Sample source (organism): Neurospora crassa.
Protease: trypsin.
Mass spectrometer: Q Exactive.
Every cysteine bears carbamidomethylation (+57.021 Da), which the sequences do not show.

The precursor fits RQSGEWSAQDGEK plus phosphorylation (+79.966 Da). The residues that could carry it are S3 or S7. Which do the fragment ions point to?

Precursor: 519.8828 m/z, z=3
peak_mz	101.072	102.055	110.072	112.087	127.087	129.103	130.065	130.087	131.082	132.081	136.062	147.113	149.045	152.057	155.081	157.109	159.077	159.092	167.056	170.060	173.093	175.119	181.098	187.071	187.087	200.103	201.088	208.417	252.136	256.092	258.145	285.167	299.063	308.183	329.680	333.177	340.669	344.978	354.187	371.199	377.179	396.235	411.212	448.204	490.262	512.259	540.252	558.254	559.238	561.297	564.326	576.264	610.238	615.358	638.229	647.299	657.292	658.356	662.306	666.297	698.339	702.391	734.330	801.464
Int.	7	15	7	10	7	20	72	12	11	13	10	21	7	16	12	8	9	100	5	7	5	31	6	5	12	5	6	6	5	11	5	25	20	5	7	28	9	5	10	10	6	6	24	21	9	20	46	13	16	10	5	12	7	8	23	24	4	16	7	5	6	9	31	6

Judged by b5 at 638.229 and y7 at 734.330, the fit is to S3 and not to S7. The answer is S3, corresponding to RQS(+79.97)GEWSAQDGEK.

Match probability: 0.99
Assigned peaks:
  101.072 immonium Q
  102.055 immonium E
  112.087 immonium R-NH3
  129.103 y1-H2O
  130.087 y1-NH3
  131.082 int. SA-CO
  147.113 y1
  159.077 int. SA
  159.092 immonium W
  187.071 int. GE
  200.103 int. AQ
  258.145 y2-H2O
  285.167 b2
  333.177 y3
  354.187 b3-H3PO4
  411.212 b4-H3PO4
  448.204 y4
  540.252 b5-H3PO4
  558.254 y5-H2O
  559.238 y5-NH3
  576.264 y5
  610.238 a5
  638.229 b5
  647.299 y6
  734.330 y7